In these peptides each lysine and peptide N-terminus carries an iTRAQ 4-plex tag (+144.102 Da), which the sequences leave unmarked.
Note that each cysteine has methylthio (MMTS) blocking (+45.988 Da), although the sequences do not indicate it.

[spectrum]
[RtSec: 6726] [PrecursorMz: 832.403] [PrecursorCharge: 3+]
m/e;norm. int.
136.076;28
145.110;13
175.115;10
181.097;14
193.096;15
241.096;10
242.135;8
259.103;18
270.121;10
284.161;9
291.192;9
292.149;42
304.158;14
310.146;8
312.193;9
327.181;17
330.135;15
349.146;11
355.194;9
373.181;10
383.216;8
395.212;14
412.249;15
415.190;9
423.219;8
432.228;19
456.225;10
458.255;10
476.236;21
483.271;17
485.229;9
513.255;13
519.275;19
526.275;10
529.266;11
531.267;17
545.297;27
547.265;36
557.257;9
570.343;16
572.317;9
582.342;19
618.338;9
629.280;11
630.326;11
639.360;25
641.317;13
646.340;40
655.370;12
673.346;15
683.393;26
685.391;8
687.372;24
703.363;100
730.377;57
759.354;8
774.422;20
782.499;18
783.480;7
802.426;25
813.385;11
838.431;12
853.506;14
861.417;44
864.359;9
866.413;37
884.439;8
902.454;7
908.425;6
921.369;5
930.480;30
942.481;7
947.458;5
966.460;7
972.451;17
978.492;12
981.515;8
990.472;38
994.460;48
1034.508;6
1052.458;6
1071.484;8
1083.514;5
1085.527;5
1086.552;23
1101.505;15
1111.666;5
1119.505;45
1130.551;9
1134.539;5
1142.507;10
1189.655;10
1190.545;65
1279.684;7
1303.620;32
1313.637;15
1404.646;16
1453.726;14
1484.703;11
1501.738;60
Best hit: M[Oxidation]PSAVGYQPTLAEEMGQLQER
Confidence: 99%
Modifications: oxidation on M1
Formula: C103[13C]3H171N28[15N]O36S2
Monoisotopic mass: 2494.1954 Da
Intensity explained: 54%
Bonds covered: 16 of 20
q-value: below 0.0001
Protein match: ATP synthase subunit beta (atpD, A0A2W1K1F3)
Residues: 268-288
Measured neutral mass: 2494.187 Da
Residues the ladder does not order: P2-S3, P9-T10, G16-Q17, E20-R21
Explained peaks: immonium Y 136.076; tag ion 145.110; b(1)+ 292.149; y(2)+ 304.158; int(PTL) 312.193; int(PSAV) 355.194; y(3)-NH3+ 415.190; y(3)+ 432.228; b(3)+ 476.236; b(4)-H2O+ 529.266; y(4)+ 545.297; b(4)+ 547.265; a(5)+ 618.338; b(6)-CH4SO+ 639.360; int(PTLAEE) 641.317; b(5)+ 646.340; b(6)+ 703.363; y(6)+ 730.377; y(7)+ 861.417; b(7)+ 866.413; b(8)-CH4SO+ 930.480; y(17)-NH3++ 966.460; y(8)-H2O+ 972.451; y(8)+ 990.472; b(8)+ 994.460; y(9)-H2O+ 1101.505; y(9)+ 1119.505; y(10)+ 1190.545; y(11)+ 1303.620; y(13)-NH3+ 1484.703; y(13)+ 1501.738

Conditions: In terms of species, the sample is from Acidithiobacillus ferrooxidans ATCC 53993. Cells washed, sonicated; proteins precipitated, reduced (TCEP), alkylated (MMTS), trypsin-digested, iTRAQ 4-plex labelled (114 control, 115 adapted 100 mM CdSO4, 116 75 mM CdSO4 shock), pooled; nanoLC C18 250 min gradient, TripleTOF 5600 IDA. Conditions of this sample: strain: ATCC 53993; material: cells; itraq mix: control (114), adapted to 100 mM CdSO4 (115), 60 min shock in 75 mM CdSO4 (116). Digestion: trypsin. Analysis was carried out on TripleTOF 5600.